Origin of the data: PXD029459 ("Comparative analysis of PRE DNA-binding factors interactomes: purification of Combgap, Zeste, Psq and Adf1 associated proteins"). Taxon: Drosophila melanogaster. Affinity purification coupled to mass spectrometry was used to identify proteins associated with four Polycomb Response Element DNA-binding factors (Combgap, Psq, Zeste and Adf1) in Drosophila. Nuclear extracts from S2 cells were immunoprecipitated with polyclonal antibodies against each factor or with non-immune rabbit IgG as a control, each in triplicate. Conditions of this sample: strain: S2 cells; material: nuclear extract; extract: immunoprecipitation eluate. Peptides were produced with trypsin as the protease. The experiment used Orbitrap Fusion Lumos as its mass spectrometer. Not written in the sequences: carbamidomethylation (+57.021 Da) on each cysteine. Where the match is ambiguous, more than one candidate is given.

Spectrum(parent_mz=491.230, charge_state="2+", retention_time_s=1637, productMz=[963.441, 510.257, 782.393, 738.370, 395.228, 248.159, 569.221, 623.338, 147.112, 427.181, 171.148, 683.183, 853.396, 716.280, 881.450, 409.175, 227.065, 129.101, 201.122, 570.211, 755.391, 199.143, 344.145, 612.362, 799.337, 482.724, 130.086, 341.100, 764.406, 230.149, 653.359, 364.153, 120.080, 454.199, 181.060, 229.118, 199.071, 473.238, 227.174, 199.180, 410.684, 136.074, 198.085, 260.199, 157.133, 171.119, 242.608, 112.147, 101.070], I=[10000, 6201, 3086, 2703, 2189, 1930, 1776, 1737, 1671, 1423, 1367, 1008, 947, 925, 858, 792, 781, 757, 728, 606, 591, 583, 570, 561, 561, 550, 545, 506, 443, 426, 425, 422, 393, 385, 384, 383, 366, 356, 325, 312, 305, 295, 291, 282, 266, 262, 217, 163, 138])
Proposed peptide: QDDIDFTK [0.99]
PTMs: none | Formula: C42H64N10O17 | Theoretical neutral mass: 980.4451 Da | Share of listed intensity explained: 51% | Backbone bonds with an ion: 7 of 7 | Protein match: LP18708p (nocte, Q9W2U7) | Position in protein: 570-577 | Taxon: Drosophila melanogaster | Precursor neutral mass: 980.445 Da | Stretches of unproven order: none
Fragment ions: 101.070 a1; 120.080 F immonium; 129.101 y1-H2O; 130.086 y1-NH3; 147.112 y1; 201.122 internal-DI-CO; 227.065 b2-NH3; 229.118 internal-DI; 230.149 y2-H2O; 248.159 y2; 344.145 internal-DDI; 364.153 internal-DFT; 395.228 y3; 454.199 b4-H2O; 482.724 prec-NH3++; 510.257 y4; 569.221 b5-H2O; 570.211 b5-NH3; 623.338 y5; 716.280 b6-H2O; 738.370 y6; 853.396 y7